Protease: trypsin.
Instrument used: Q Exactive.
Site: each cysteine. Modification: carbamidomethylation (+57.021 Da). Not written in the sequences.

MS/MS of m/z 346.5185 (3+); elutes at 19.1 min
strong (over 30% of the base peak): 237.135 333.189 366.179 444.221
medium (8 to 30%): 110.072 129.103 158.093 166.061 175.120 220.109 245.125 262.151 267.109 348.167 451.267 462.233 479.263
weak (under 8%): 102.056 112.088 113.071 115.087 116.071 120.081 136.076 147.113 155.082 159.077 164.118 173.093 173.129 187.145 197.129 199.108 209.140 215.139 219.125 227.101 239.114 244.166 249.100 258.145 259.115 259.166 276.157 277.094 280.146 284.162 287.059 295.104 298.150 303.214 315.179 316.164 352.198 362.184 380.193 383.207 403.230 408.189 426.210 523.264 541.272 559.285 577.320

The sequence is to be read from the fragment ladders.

Taking the precursor at m/z 346.5185 with its charge of 3+, we get a neutral mass of 1036.534 Da.

y fragments, read from the C-terminus, starting with one water and one proton (19.018):
y1 175.120: +156.102 = R
y2 262.151: +87.031 = S
y3 333.189: +71.038 = A
y4 462.233: +129.044 = E
y5 559.285: +97.052 = P
From the end of the y ladder to the whole peptide (MH+): 478.26 = an open gap

b series, read from the N-terminus, beginning at a proton (1.007):
b2 237.135: +236.128 = perhaps H + V (order unknown)
b3 366.179: +129.044 = E
b4 479.263: +113.084 = L/I

These singly charged ions give only part of the sequence: {236.128}ELPEASR. Mass does not tell L from I, so L stands for either.

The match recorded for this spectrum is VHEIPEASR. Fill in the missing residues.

VH weighs 236.127, for the gap of 236.128.
Calculated mass 1036.530 Da; observed 1036.534 Da.

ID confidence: confident, 99%
What each peak is:
175.12  y1
262.15  y2
333.19  y3
462.23  y4
559.29  y5
280.15  y5(2+)
237.14  b2
366.18  b3
479.26  b4
158.09  y1-NH3
245.13  y2-NH3
315.18  y3-H2O
316.16  y3-NH3
444.22  y4-H2O
541.27  y5-H2O
219.13  b2-H2O
348.17  b3-H2O
209.14  a2
451.27  a4
159.08  internal AS
239.11  internal HE-CO
249.10  internal HE-H2O
267.11  internal HE
362.18  internal HEI-H2O
380.19  internal HEI
102.06  immonium E
110.07  immonium H
112.09  immonium R-NH3